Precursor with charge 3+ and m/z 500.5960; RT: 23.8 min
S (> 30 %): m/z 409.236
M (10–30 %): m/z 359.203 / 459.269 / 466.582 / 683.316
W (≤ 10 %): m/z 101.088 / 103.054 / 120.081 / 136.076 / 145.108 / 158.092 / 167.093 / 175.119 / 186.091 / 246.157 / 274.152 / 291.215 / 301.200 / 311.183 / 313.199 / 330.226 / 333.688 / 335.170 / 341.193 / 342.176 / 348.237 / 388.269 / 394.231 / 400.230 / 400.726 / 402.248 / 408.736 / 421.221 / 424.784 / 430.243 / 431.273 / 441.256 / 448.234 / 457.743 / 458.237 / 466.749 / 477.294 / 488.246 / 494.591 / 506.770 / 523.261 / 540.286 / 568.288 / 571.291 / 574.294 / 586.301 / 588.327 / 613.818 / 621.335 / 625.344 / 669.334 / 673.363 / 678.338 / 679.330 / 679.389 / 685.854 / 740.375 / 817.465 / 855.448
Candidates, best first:
1. [iTRAQ4plex]-EFFN[Deamidated]GK[iTRAQ4plex]EPSR, 99%
Molecular formula: C62[13C]6H102N16[15N]2O20 | Monoisotopic mass: 1498.7660 Da | Intensity explained: 71% | Organism: Homo sapiens | Order not shown by the fragments: G5-K6, P8-S9
Peak assignments: y6^2 409.236, b4 683.316, y3 359.203, internal GK[iTRAQ4plex]E 459.269, y7^2 466.749, y1 175.119, cleaved tag 145.108, y9^2 613.818, internal GK[iTRAQ4plex] 330.226, b2 421.221, y6-H2O^2 400.230, y8^2 540.286, b7^2 571.291, p-H2O^3 494.591, b1 274.152, immonium F 120.081, b3 568.288, internal K[iTRAQ4plex]E 402.248, y1-NH3 158.092, a1 246.157, y6-NH3^2 400.726, y4 488.246, b6^2 506.770, y3-H2O 341.193, internal N[Deamidated]GK[iTRAQ4plex]E 574.294, y3-NH3 342.176, y7-NH3^2 458.237, internal GK[iTRAQ4plex]E-H2O 441.256, y7-H2O^2 457.743, y6 817.465

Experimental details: The specimen is from Homo sapiens. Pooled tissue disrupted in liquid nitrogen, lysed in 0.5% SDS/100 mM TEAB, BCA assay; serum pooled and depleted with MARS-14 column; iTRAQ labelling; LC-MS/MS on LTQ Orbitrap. Experimental condition: material: brain vessel tissue; groups in itraq mix: control and three intracranial aneurysm subgroups (pooled). Cleavage enzyme: trypsin. Which instrument and fragmentation? LTQ Orbitrap and HCD.